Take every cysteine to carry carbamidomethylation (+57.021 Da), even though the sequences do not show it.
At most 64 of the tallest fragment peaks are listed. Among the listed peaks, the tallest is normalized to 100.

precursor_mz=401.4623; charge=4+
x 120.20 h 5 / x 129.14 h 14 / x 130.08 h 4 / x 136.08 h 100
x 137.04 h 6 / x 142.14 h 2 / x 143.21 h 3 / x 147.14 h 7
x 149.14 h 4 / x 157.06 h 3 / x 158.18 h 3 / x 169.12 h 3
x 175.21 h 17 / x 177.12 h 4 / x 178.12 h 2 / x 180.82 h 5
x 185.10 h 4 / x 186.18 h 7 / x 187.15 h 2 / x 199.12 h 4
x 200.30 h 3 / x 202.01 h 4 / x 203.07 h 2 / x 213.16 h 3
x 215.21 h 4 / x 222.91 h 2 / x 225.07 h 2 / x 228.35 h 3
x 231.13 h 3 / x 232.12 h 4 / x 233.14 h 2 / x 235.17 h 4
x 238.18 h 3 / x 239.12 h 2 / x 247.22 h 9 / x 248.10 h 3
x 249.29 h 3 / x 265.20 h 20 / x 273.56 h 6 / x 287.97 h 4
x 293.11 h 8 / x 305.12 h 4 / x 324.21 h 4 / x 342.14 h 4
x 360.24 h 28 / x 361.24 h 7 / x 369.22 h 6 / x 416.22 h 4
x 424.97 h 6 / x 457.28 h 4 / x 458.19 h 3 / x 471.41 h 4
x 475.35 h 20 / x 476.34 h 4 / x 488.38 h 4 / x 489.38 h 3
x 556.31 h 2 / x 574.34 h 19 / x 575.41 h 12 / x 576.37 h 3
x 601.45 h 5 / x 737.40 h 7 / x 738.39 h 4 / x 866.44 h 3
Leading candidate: LKGAGFYEYVDGKR
Reliability: fairly confident
Competing matches: none
Elemental formula: C74H111N19O21
Precursor mass error: -0.1 ppm
Intensity explained: 44%
Bonds covered: 3 of 13
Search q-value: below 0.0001
Protein match: 3-hydroxyacyl-CoA dehydrogenase (MSMEG_5720, A0R465)
Position in protein: 599-612
Order taken from the database: L1-V10, G12-K13
Annotation: Y immonium 136.08, y1 175.21, y3 360.24, y3 isotope 361.24, y4-H2O 457.28, y4 475.35, y4 isotope 476.34, y5 or b6 574.34

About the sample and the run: Sample species: Mycolicibacterium smegmatis. Sample conditions: material: whole cells; medium: Middlebrook 7H9; time: mid-exponential phase (OD600 0.8); genotype: wild type. Peptides were produced with trypsin as the protease. Tandem mass spectra were obtained on Orbitrap Fusion. Fragment tolerance: 0.5 m/z.